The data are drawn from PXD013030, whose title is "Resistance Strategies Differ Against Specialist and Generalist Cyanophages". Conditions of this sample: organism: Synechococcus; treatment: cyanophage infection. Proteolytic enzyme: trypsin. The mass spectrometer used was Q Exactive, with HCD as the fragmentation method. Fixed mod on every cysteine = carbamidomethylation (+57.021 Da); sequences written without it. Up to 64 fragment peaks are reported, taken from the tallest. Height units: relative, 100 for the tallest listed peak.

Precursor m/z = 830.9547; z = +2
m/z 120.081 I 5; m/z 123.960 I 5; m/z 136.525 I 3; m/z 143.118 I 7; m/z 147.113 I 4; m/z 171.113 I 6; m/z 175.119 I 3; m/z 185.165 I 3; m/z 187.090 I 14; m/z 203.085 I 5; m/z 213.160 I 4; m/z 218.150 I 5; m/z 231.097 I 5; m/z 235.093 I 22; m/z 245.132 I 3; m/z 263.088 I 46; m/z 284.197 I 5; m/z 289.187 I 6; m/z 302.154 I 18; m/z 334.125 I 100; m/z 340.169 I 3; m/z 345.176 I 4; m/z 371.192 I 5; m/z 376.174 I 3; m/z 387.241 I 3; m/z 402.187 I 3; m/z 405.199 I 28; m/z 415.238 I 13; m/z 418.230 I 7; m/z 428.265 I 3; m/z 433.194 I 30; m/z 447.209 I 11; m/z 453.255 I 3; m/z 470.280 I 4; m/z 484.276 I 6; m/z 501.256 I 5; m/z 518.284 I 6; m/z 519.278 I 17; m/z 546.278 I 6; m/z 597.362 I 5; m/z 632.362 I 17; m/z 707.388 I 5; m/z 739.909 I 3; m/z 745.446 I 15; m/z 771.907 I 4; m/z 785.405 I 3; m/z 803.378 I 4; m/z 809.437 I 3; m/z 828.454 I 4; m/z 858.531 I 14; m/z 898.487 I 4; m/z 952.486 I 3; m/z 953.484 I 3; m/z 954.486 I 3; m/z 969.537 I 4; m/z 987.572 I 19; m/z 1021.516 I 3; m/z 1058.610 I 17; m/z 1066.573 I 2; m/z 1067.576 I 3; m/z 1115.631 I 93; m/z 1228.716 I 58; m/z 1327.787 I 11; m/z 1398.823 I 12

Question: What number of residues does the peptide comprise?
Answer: 16 amino acid residues.

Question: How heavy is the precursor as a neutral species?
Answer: The calculation (m/z − 1.00728) × 2 returns 1659.895 Da.

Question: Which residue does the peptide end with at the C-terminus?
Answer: Lysine, i.e. K.

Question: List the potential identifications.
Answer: MMAVLGAELILTEAAK [99%]

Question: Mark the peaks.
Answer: 147.11 (y1) | 218.15 (y2) | 289.19 (y3) | 418.23 (y4) | 519.28 (y5) | 632.36 (y6) | 745.45 (y7) | 858.53 (y8) | 987.57 (y9) | 1058.61 (y10) | 1115.63 (y11) | 1228.72 (y12) | 1327.79 (y13) | 1398.82 (y14) | 263.09 (b2) | 334.13 (b3) | 433.19 (b4) | 546.28 (b5) | 803.38 (b8) | 235.09 (a2) | 405.20 (a4) | 518.28 (a5) | 143.12 (int AV-CO) | 171.11 (int AV) | 185.17 (int VL-CO) | 203.09 (int MA) | 213.16 (int VL) | 231.10 (int TE) | 284.20 (int AVL) | 302.15 (int MAV) | 371.19 (int LGAE) | 415.24 (int MAVL)

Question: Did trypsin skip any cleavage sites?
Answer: Missed sites: 0.